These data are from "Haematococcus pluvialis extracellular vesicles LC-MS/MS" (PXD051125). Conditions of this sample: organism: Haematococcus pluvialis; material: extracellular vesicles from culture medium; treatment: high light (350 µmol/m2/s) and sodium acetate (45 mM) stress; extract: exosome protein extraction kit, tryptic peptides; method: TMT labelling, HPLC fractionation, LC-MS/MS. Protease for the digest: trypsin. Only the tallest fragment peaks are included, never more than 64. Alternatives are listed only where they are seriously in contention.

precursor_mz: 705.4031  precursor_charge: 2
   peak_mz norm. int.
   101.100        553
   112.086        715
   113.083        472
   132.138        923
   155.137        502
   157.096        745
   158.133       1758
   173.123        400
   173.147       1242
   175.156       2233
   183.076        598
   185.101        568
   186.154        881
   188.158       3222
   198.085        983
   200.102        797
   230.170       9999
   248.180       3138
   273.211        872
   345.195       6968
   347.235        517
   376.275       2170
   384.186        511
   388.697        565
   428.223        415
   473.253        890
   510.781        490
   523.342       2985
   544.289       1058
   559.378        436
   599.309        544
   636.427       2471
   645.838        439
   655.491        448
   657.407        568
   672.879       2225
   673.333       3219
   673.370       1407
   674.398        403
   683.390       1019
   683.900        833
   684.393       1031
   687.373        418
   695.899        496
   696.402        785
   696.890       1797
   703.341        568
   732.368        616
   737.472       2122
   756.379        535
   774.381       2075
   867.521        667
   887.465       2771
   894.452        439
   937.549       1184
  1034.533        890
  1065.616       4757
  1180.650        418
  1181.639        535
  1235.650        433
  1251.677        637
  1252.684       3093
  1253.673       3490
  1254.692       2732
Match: (tmt)-N(deam)QAETLFK(tmt) (confidence 99%)
PTMs: a TMT 6/10/11-plex tag on the N-terminus, deamidation on N1 and a TMT 6/10/11-plex tag on K8; Chemical formula: C58[13C]8H106N12[15N]2O19; Precursor error: -3.6 ppm; From protein: 60S ribosomal protein L7a (HaLaN_19324, A0A699ZIX3); Residues: 88-95; Precursor neutral mass: 1408.792 Da
Peak identities: 376.28 = y1+, 523.34 = y2+, 636.43 = y3+, 737.47 = y4+, 937.55 = y6+, 1065.62 = y7+, 345.20 = b1+, 473.25 = b2+, 544.29 = b3+, 673.33 = b4+, 774.38 = b5+, 887.47 = b6+, 1034.53 = b7+, 756.38 = b5-H2O+, 696.40 = p-H2O++, 696.89 = p-NH3++, 230.17 = intact tag